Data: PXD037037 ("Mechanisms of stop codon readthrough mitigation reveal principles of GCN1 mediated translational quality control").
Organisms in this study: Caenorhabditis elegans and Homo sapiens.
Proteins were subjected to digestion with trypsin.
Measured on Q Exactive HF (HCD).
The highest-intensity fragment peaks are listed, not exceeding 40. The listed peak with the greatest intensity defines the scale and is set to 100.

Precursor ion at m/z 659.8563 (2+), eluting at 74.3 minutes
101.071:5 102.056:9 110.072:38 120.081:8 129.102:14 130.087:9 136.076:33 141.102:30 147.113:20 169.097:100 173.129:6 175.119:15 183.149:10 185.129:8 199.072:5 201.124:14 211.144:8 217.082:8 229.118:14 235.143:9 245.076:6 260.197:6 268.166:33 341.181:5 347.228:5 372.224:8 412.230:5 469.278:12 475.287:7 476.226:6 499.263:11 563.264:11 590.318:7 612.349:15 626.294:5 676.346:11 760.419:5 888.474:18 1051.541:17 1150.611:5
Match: PAVYGAAVDQSIK, firm, 99%
Mods: none | Protein's organism: Caenorhabditis elegans | Measured neutral mass: 1317.698 Da | Residues whose order the peaks leave open: P1-A2, G5-A6, A7-V8
Fragment annotation:
m/z 101.071: imm Q
m/z 129.102: y1-H2O
m/z 130.087: y1-NH3
m/z 136.076: imm Y
m/z 141.102: a2
m/z 147.113: y1
m/z 169.097: b2
m/z 173.129: SI-CO internal
m/z 201.124: SI internal
m/z 260.197: y2
m/z 268.166: b3
m/z 347.228: y3
m/z 475.287: y4
m/z 590.318: y5
m/z 760.419: y7
m/z 888.474: y9
m/z 1051.541: y10
m/z 1150.611: y11